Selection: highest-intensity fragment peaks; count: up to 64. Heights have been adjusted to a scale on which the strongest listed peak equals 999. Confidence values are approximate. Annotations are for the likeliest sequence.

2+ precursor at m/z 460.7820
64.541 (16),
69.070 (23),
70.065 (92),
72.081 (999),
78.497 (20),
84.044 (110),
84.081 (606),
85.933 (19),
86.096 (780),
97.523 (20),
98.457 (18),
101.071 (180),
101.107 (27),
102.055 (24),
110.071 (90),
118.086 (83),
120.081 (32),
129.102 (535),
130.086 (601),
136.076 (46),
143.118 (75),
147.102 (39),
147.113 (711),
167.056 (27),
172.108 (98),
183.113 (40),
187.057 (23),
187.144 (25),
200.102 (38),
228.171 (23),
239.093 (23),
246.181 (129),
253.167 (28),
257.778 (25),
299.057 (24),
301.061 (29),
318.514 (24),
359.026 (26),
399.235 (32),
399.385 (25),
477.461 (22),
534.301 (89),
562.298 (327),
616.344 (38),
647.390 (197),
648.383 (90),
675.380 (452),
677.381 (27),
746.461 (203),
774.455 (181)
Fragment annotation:
- 72.081: immonium V
- 84.044: immonium E-H2O
- 84.081: immonium K-NH3
- 86.096: immonium L/I
- 101.107: immonium K
- 102.055: immonium E
- 129.102: y1-H2O+
- 130.086: y1-NH3+
- 136.076: immonium Y
- 147.113: y1+
- 228.171: y2-H2O+
- 246.181: y2+
- 253.167: b2-NH3+
- 399.235: b3+
- 534.301: a4+
- 562.298: b4+
- 647.390: a5+
- 675.380: b5+
- 746.461: a6+
- 774.455: b6+
Putative peptide: IREYLVK (fair)
Precursor neutral mass: 919.549 Da

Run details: Digestion: trypsin.